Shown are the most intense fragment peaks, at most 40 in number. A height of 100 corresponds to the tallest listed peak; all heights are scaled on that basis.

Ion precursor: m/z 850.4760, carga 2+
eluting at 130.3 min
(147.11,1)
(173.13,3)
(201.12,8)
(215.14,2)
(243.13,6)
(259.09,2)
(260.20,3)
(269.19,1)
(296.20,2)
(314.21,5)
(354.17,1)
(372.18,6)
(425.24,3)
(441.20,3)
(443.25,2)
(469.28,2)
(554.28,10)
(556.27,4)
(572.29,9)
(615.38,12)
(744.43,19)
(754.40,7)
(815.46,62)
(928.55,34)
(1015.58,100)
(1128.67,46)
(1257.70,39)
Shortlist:
#1 SLLEELSLAENQLLK (99%)
Mods: none | Molecular formula: C75H130N18O26 | Calculated mass: 1698.9404 Da | Backbone bonds with an ion: 11 of 14 | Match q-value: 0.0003 | From protein: Mimecan (OGN, P20774) | Residues: 167-181 | Order not shown by the fragments: S1-L2, N11-L13
Ions assigned: 147.11 y1+, 173.13 a2+, 201.12 b2+, 215.14 int LE-CO, 243.13 int LE, 259.09 int EE, 260.20 y2+, 296.20 b3-H2O+, 314.21 b3+, 354.17 int LEE-H2O, 372.18 int LEE, 425.24 b4-H2O+, 443.25 b4+, 469.28 int NQLL, 554.28 b5-H2O+, 572.29 b5+, 615.38 y5+, 744.43 y6+, 754.40 b7-H2O+, 815.46 y7+, 928.55 y8+, 1015.58 y9+, 1128.67 y10+, 1257.70 y11+

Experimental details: Sample: Homo sapiens. The sample: clinical group: ovarian cancer metastasis; extract: ECM enrichment, urea solubilization, trypsin digest. The proteins had been digested by trypsin. Instrument for these spectra: Q Exactive.